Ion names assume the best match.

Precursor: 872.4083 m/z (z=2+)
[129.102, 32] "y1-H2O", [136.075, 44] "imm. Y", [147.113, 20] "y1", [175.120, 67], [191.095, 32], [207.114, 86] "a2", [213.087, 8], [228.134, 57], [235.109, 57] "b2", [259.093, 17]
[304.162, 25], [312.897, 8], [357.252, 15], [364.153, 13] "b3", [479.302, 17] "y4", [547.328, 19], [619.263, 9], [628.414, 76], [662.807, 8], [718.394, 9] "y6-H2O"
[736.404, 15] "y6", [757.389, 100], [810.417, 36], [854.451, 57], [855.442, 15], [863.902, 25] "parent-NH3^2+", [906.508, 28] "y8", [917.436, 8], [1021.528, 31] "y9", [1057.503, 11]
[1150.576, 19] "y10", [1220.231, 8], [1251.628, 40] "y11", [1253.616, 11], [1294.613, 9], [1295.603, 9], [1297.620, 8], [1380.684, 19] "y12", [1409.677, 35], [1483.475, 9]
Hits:
1. AYEETEDGIQEGFKK: 99%
Theoretical neutral mass: 1742.7999 Da
Precursor error: +1.2 ppm
Matched intensity: 41%
Cleavages seen: 9 of 14
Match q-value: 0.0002
From protein: Uncharacterized protein (SRIMR7_32850, A0ABY3ZAZ6)
Measured neutral mass: 1742.802 Da
Order taken from the database: A1-Y2, G8-I9, Q10-E11, G12-K14

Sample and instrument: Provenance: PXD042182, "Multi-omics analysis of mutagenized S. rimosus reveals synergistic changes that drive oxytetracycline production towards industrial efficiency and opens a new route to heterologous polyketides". The sample analysed here came from Streptomyces rimosus subsp. rimosus. Recorded for this sample: material: cells. Enzymatic digestion was performed using trypsin. The mass spectrometer was Q Exactive HF. Processing: isotope clusters collapsed and converted to charge 1; other peaks left as measured.